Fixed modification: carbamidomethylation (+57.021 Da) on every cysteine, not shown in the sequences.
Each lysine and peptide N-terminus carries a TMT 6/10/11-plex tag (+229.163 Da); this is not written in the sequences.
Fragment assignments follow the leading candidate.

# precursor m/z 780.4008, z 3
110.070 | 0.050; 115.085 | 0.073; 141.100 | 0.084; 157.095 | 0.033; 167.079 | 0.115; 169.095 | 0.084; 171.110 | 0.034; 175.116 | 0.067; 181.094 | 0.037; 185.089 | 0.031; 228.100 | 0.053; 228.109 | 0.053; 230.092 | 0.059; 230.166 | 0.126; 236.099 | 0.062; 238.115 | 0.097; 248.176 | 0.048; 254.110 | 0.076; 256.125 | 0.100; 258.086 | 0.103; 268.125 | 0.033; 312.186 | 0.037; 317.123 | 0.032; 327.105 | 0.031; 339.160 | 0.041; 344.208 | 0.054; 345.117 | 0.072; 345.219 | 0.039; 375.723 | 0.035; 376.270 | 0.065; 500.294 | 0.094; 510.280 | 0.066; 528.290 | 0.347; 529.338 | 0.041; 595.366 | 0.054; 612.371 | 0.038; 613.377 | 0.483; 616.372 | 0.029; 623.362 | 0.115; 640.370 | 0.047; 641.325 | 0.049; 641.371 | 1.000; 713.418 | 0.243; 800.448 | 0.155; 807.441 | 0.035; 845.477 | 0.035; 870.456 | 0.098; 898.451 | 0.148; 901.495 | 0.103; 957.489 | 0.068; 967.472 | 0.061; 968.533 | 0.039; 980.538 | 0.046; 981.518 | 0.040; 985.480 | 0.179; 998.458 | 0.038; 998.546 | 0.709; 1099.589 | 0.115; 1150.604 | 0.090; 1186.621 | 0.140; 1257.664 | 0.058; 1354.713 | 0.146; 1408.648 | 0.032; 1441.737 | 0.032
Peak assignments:
y1 +R 175.116
y3 +GI 345.219
y5 +AL 529.338
y6 +S 616.372
y7 +P 713.418
y8 +S 800.448
y9 +T 901.495
y10 +P 998.546
y11 +T 1099.589
y12 +S 1186.621
y13 +A 1257.664
y14 +P 1354.713
y15 +S 1441.737
b2 +GG 344.208
b4 +PS 528.290
b5 +L 641.371
b7 +PC 898.451
b8 +S 985.480
y10-H2O 980.538
y10-NH3 981.518
b4-H2O 510.280
b5-H2O 623.362
b8-H2O 967.472
a4 500.294
a5 613.377
a7 870.456
a8 957.489
PA-CO internal 141.100
PS-CO internal 157.095
PS-H2O internal 167.079
PA internal 169.095
LG internal 171.110
PS internal 185.089
PC-CO internal 230.092
SPA-H2O internal 238.115
SPA internal 256.125
PC internal 258.086
PCS-H2O internal 327.105
PCS internal 345.117
tag ion 230.166
Possible sequences:
1. GGPSLPCSPASTPTSPSALGIR, probability 0.99
PTMs: only the fixed ones | Chemical formula: C97[13C]4H168N27[15N]O33S | Error: -14.9 ppm | Cleavages seen: 16 of 21 | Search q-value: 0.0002 | Observed mass: 2338.181 Da

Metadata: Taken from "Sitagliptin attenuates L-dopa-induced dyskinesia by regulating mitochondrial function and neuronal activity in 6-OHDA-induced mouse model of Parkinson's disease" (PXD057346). Species of origin: Mus musculus. Digested with trypsin. MS2 spectra: HCD, acquired on Orbitrap Exploris 240.